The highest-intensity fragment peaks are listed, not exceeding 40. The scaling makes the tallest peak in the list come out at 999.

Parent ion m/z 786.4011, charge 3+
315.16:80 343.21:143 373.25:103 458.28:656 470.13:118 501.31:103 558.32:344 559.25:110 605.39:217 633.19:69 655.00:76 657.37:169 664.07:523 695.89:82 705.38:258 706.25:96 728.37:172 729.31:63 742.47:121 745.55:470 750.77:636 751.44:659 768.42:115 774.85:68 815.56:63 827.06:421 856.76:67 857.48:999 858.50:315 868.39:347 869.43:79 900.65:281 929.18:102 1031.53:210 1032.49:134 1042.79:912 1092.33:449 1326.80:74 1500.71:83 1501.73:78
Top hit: [+229.1629]-IVSGAAEPDQEYYFGQVVR
Match probability: 99%
Other candidates: nothing close
Modified residues: a TMT 6/10/11-plex tag on the N-terminus; Chemical formula: C104[13C]4H162N25[15N]O33; Monoisotopic mass: 2356.1902 Da; Mass error: -3.7 ppm; Taxon: Rattus norvegicus; Order not fixed by the main ion series: V2-A5, P8-E11
Peak identities:
315.16  a1
343.21  b1
373.25  y3
501.31  y4
558.32  y5
559.25  y5 isotope
655.00  b11-H2O++
657.37  b5
664.07  b11++
705.38  y6
706.25  y6 isotope
728.37  b6
729.31  b6 isotope
745.55  b12++
750.77  y12++
815.56  y13++
827.06  b13++
857.48  b7
858.50  b7 isotope
868.39  y7
869.43  y7 isotope
900.65  b14++
929.18  b15++
1031.53  y8
1032.49  y8 isotope
1042.79  b17++
1092.33  b18++
1326.80  b11
1500.71  y12
1501.73  y12 isotope

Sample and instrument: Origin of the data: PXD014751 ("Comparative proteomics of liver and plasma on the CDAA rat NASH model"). Origin (species): Rattus norvegicus. Digest: trypsin. Spectra were recorded on Orbitrap Fusion Lumos using CID fragmentation. Fragments were measured at unit resolution, so match them within 0.5 m/z.